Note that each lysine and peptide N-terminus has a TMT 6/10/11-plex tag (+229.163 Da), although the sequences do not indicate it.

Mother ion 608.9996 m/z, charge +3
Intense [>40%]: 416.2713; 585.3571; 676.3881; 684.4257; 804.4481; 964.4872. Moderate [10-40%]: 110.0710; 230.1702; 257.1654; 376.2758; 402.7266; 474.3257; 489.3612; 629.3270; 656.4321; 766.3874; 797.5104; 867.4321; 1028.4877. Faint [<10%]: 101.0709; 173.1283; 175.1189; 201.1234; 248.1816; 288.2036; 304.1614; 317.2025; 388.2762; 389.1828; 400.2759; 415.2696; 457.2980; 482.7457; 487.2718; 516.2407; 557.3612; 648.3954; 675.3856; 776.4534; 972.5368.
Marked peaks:
m/z 175.1189: y(1) +R
m/z 304.1614: y(2) +E
m/z 1028.4877: y(8)
m/z 400.2759: b(2) +GI
m/z 457.2980: b(3) +G
m/z 585.3571: b(4) +Q
m/z 684.4257: b(5) +V
m/z 797.5104: b(6) +L
m/z 516.2407: y(4)-CH4SO
m/z 629.3270: y(5)-CH4SO
m/z 766.3874: y(6)-CH4SO
m/z 867.4321: y(7)-CH4SO
m/z 964.4872: y(8)-CH4SO
m/z 557.3612: a(4)
m/z 656.4321: a(5)
m/z 101.0709: immonium Q
m/z 110.0710: immonium H
m/z 230.1702: tag ion
Peptide candidates:
#1 GIGQVLPTHLM[Oxidation]EER 0.99
Theoretical neutral mass: 1823.9767 Da | Mass error: +0.2 ppm | Observed mass: 1823.977 Da | Order not fixed by the main ion series: G1-I2, P7-E12

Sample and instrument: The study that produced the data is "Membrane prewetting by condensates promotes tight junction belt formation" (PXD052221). The sample material stems from Canis lupus familiaris. Sample conditions: strain: MDCK-II. The protease used was trypsin. Instrument used: Orbitrap Fusion Lumos.